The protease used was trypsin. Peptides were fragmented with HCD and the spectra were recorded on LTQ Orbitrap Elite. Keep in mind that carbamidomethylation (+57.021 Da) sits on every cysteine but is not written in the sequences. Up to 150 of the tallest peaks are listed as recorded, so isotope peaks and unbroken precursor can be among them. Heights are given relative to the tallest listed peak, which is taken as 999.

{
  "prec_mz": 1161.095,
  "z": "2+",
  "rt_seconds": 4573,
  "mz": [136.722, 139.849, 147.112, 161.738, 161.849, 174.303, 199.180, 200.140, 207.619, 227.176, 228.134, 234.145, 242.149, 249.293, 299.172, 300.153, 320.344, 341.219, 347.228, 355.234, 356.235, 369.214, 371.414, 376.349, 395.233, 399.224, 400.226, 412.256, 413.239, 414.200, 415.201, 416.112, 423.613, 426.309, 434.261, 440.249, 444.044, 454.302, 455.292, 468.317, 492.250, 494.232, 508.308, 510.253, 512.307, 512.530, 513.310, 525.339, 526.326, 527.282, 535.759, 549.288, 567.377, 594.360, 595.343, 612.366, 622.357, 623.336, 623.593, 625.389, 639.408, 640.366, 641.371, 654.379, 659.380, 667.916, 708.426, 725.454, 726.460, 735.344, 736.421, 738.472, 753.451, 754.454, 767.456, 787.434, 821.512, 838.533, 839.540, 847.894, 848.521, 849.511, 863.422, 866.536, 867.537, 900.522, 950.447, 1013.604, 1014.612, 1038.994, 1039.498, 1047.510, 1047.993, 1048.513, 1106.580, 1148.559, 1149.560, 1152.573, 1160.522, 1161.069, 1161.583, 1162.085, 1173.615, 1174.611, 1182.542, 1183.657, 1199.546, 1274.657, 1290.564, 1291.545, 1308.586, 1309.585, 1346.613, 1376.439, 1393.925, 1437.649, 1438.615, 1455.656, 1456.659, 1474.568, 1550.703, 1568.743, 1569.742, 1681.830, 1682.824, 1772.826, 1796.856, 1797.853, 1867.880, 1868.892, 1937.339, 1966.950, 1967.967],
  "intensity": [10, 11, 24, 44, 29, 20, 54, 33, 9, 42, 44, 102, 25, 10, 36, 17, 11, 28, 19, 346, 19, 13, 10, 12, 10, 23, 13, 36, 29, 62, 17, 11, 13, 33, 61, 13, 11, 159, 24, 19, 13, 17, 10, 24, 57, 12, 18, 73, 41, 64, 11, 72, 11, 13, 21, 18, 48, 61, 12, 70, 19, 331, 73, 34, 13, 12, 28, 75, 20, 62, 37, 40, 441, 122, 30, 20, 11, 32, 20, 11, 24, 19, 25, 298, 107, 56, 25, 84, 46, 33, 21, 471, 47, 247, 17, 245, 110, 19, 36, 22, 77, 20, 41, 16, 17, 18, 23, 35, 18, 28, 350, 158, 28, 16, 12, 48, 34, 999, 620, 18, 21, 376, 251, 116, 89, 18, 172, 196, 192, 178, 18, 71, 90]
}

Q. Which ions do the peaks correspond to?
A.
- y1, 147.112
- a2, 199.180
- int QV-28, 200.140
- b2, 227.176
- int QV, 228.134
- y2, 234.145
- int IQ, 242.149
- int QVA, 299.172
- int ADL, 300.153
- int IQV, 341.219
- y3, 347.228
- b3, 355.234
- b3 iso1, 356.235
- int VADL, 399.224
- int VADL iso1, 400.226
- int IQVA, 412.256
- int ADLI, 413.239
- int QVAD, 414.200
- int QVAD iso1, 415.201
- a4, 426.309
- y4, 434.261
- b4, 454.302
- b5-17, 508.308
- b5, 525.339
- y5, 549.288
- b6-18, 622.357
- b6-17, 623.336
- b6, 640.366
- b6 iso1, 641.371
- a7, 725.454
- a7 iso1, 726.460
- b7-17, 736.421
- b7, 753.451
- b7 iso1, 754.454
- b8-18, 848.521
- b8-17, 849.511
- y7, 863.422
- b8, 866.536
- b8 iso1, 867.537
- b9, 1013.604
- b9 iso1, 1014.612
- y9, 1047.510
- y9 iso1, 1048.513
- y10, 1148.559
- y10 iso1, 1149.560
- precursor-17^2, 1152.573
- y11, 1308.586
- y11 iso1, 1309.585
- y12-18, 1437.649
- y12, 1455.656
- y12 iso1, 1456.659
- y13, 1568.743
- y13 iso1, 1569.742
- y14, 1681.830
- y14 iso1, 1682.824
- y15, 1796.856
- y15 iso1, 1797.853
- y16, 1867.880
- y16 iso1, 1868.892
- y17, 1966.950
- y17 iso1, 1967.967

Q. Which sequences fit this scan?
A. LIQVADLIFCTPSQWDSLSK, probability 99%

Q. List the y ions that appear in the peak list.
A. y1, y2, y3, y4, y5, y7, y9, y10, y11, y12, y13, y14, y15, y16 and y17.

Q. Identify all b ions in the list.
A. b2, b3, b4, b5, b6, b7, b8 and b9.

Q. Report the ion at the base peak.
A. The peak at m/z 1455.656 belongs to y12, i.e. the last 12 residues (FCTPSQWDSLSK), charge 1+.

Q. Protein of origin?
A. Pre-mRNA-splicing factor brr2 (brr2, Q9UT24), residues 1456 to 1475.